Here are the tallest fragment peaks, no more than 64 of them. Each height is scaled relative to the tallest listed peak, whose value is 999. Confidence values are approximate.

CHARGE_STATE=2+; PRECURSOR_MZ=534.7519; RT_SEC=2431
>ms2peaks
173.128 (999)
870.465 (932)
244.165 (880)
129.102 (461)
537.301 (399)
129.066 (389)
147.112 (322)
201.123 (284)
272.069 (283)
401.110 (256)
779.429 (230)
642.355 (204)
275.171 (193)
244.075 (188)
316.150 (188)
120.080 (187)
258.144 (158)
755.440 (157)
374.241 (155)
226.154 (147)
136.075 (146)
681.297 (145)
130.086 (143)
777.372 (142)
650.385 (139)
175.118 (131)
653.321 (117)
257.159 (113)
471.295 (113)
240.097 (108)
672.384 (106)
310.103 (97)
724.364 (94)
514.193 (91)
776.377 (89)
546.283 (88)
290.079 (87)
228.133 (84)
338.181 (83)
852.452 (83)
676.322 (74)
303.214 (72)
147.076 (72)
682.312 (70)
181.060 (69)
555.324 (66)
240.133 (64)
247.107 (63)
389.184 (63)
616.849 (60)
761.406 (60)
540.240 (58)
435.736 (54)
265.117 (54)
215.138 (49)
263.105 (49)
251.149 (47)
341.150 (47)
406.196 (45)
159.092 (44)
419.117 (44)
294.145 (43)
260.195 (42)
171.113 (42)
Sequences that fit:
#1 EC[+57.0215]EIYVQK (secure, 99%)
Modifications: carbamidomethylation on C2 | Molecular formula: C46H73N11O16S | Theoretical neutral mass: 1067.4957 Da | Mass error: -6.1 ppm | Share of listed intensity explained: 31% | Backbone bonds with an ion: 6 of 7 | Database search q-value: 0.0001 | Protein: cAMP-dependent protein kinase type I-alpha regulatory subunit (Prkar1a, G3H853) | Protein positions: 17-24 | Protein's organism: Cricetulus griseus | Neutral mass: 1067.489 Da
Peaks accounted for:
129.102 → y1-H2O
130.086 → y1-NH3
136.075 → imm Y
147.112 → y1
257.159 → y2-H2O
258.144 → y2-NH3
272.069 → b2-H2O
275.171 → y2
290.079 → b2
374.241 → y3
401.110 → b3-H2O
406.196 → internal EIY
419.117 → b3
514.193 → b4-H2O
537.301 → y4
650.385 → y5
779.429 → y6

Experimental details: Sample from Cricetulus griseus. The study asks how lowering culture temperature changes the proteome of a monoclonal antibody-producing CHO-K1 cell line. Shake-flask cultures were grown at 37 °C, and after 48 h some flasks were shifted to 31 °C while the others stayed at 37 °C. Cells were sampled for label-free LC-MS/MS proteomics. Recorded for this sample: strain: CHO-K1 (monoclonal antibody producing); material: cells; medium: SFM-II; treatment: temperature shift to 31 °C. Digested with trypsin. Fragment spectra were generated by HCD and measured on Orbitrap Eclipse.